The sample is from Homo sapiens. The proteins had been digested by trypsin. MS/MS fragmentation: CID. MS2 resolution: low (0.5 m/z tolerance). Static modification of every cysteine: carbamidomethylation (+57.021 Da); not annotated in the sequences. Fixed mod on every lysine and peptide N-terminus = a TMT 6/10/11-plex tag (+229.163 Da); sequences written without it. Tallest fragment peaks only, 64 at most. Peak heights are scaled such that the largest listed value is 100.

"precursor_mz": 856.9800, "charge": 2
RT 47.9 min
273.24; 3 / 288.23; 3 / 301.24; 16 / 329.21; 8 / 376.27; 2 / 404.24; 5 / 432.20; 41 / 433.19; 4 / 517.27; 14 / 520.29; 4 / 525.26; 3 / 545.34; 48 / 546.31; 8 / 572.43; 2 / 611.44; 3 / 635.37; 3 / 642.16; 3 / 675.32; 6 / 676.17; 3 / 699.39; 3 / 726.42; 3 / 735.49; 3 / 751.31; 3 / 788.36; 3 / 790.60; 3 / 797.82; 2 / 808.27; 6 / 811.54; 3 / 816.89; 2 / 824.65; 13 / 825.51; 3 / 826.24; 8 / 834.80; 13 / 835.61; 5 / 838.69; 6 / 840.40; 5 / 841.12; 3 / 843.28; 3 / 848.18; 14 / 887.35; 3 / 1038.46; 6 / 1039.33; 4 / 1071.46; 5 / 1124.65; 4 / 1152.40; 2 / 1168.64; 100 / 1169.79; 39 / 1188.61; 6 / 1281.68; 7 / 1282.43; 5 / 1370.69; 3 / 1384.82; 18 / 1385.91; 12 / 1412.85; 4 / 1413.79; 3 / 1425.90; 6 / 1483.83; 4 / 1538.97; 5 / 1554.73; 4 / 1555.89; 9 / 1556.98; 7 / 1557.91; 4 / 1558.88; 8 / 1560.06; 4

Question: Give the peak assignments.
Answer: 288.23 is y2 | 1168.64 is y11 | 1281.68 is y12 | 1412.85 is y13 | 301.24 is b1 | 432.20 is b2 | 545.34 is b3 | 699.39 is b5 | 1124.65 is b9 | 1425.90 is b12 | 1538.97 is b13 | 273.24 is a1 | 404.24 is a2 | 517.27 is a3 | 848.18 is precursor-H2O(2+) | 433.19 is b2 13C | 546.31 is b3 13C | 1169.79 is y11 13C | 1413.79 is y13 13C

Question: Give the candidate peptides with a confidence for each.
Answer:
  AMIPGPQTVATEIR (confidence 0.99)

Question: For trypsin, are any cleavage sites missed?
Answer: No.

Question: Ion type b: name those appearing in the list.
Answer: b1, b2, b3, b5, b9, b12 and b13.

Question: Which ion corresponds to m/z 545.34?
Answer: mz=545.34; ion=b3; description=the first 3 residues (AMI), charge 1+